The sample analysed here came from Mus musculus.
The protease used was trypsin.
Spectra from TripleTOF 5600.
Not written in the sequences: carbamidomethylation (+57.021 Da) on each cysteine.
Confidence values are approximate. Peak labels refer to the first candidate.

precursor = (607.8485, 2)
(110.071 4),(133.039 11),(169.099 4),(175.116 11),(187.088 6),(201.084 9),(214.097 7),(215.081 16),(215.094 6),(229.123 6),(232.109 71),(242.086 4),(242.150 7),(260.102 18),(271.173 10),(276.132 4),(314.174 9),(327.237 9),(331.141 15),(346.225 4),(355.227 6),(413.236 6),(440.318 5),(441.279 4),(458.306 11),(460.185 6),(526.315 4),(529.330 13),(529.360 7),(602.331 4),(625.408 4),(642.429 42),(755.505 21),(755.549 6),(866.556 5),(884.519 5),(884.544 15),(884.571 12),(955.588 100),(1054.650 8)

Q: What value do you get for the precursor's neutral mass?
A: 1213.682 Da, the result of (m/z minus 1.00728) times 2.

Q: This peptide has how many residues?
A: 11 residues in total.

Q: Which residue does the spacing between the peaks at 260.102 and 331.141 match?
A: The step is 71.039; alanine (A) has residue mass 71.037 and matches it.

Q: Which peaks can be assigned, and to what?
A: 175.116 -> y1+ +R; 458.306 -> y4+ +GLI; 642.429 -> y6+ +IA; 755.505 -> y7+ +I; 884.544 -> y8+ +E; 955.588 -> y9+ +A; 1054.650 -> y10+ +V; 260.102 -> b2+ +CV; 331.141 -> b3+ +A; 460.185 -> b4+ +E; 271.173 -> y2-NH3+; 441.279 -> y4-NH3+; 625.408 -> y6-NH3+; 866.556 -> y8-H2O+; 232.109 -> a2+; 201.084 -> internal AE; 413.236 -> internal VAEI

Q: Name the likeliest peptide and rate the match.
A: CVAEIIAGLIR - confident